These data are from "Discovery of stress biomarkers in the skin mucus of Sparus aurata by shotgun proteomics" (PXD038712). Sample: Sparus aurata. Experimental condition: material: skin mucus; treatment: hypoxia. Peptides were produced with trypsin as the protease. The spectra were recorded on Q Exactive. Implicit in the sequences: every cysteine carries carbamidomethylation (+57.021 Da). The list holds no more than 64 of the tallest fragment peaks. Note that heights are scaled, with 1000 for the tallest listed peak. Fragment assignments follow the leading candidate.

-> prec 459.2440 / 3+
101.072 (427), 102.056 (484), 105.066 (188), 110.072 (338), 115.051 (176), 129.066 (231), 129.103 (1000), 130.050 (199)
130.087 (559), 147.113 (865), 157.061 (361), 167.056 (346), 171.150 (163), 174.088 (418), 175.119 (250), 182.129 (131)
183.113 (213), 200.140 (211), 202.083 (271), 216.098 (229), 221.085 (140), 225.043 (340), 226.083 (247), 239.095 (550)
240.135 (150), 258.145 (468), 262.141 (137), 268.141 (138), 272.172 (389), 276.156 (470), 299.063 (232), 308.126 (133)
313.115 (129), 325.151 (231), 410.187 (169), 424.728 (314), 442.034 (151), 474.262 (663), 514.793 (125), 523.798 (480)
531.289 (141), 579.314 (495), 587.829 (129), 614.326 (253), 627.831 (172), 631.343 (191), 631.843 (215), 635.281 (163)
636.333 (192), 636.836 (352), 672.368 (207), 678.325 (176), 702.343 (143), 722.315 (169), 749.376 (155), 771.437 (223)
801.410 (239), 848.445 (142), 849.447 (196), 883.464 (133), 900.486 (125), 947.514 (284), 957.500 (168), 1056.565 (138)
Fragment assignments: 101.072 is Imm-Q, 102.056 is Imm-E, 129.103 is y1-H2O, 130.087 is y1-NH3, 147.113 is y1, 174.088 is a2, 202.083 is b2, 258.145 is y2-H2O, 276.156 is y2, 313.115 is b3-NH3, 424.728 is y7^2, 474.262 is y8^2, 514.793 is y9-H2O^2, 523.798 is y9^2, 579.314 is y10-NH3^2, 587.829 is y10^2, 631.343 is y11^2, 631.843 is y11^2 13C, 749.376 is y6, 848.445 is y7, 947.514 is y8
Proposed peptide: NSQVVVRTSEEK
Confidence in the match: 99%
Lower-ranked matches: none in contention
Modified residues: none; Elemental formula: C56H98N18O22; Theoretical neutral mass: 1374.7103 Da; Precursor mass error: -0.1 ppm; Explained intensity: 47%; Cleavages seen: 8 of 11; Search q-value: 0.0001; Protein match: Complement C1q-like protein 4 (LOC115589657, A0A671W0R3); Observed mass: 1374.710 Da